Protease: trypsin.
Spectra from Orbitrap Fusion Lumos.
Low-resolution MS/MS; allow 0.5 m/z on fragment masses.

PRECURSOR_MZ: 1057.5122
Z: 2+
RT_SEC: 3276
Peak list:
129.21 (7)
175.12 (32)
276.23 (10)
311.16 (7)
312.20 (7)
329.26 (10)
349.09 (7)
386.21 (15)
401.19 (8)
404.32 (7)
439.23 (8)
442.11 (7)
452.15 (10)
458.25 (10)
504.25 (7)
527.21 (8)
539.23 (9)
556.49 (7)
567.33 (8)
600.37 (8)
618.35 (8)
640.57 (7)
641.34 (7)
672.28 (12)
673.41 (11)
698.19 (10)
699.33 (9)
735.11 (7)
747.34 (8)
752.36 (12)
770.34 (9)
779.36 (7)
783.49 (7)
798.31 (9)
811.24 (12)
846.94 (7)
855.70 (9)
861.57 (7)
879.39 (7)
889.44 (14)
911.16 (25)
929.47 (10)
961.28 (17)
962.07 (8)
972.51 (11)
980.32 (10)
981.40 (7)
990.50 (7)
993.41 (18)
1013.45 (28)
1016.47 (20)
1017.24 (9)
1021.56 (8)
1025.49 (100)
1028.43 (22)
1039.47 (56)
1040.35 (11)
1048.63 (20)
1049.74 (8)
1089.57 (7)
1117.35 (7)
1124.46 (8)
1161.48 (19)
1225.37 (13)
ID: KFQYGQHTVTLETGMM(+15.99)AR (55%); alternatively KFQYGQHTVTLETGM(+15.99)MAR (40%)
Measured neutral mass: 2113.010 Da
Peak assignments (top candidate):
175.12: y1
276.23: b2
386.21: b3-H2O
404.32: b3
504.25: y9-H2O++
539.23: a4
567.33: b4
752.36: b6
811.24: y7
846.94: y15-H2O++
889.44: b7
972.51: b8-H2O
990.50: b8
993.41: y17++
1025.49: y9
1048.63: p-H2O++
1089.57: b9
1124.46: y10